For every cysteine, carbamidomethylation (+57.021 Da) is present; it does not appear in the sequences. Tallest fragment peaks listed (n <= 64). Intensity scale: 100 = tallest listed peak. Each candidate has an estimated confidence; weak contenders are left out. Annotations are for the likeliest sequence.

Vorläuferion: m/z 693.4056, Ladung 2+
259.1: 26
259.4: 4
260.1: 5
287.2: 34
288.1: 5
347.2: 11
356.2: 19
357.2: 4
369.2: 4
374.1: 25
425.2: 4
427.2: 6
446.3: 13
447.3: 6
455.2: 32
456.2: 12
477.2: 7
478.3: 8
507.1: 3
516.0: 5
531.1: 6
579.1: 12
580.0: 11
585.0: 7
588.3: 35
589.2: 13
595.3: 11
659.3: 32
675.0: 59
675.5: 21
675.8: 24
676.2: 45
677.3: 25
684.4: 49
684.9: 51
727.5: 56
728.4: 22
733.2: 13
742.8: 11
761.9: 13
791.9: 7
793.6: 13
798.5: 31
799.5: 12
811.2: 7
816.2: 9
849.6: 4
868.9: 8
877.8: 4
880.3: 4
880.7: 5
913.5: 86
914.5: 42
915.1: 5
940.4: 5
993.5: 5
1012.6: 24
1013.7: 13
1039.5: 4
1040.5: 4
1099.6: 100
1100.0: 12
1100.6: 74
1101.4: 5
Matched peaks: 347.2 [y(3)] | 446.3 [y(4)] | 727.5 [y(7)] | 798.5 [y(8)] | 913.5 [y(9)] | 1012.6 [y(10)] | 1099.6 [y(11)] | 287.2 [b(2)] | 374.1 [b(3)] | 588.3 [b(5)] | 659.3 [b(6)] | 940.4 [b(9)] | 1039.5 [b(10)] | 356.2 [b(3)-H2O] | 455.2 [b(4)-H2O] | 259.1 [a(2)] | 684.4 [parent-H2O++] | 456.2 [b(4)-H2O isotope] | 589.2 [b(5) isotope] | 728.4 [y(7) isotope] | 799.5 [y(8) isotope] | 914.5 [y(9) isotope] | 1013.7 [y(10) isotope]
Matches:
1. [Delta:H(2)C(2)]-IFSVDAPAIVSLK [highly likely]
Mods: an acetaldehyde adduct on the N-terminus
Monoisotopic mass: 1384.7966 Da
Precursor mass error: +0.0 ppm
Intensity explained: 57%
Cleavages seen: 7 of 12
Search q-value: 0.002

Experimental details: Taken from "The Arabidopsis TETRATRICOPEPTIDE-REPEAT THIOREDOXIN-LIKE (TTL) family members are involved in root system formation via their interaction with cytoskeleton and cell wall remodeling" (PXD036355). The sample under study is from Arabidopsis thaliana. Sample conditions: material: seedlings (2-week-old); extract: anti-GFP immunoprecipitate. Digestion was done with trypsin. Instrument | Orbitrap Fusion. The fragment scans are low resolution (about ±0.5 m/z).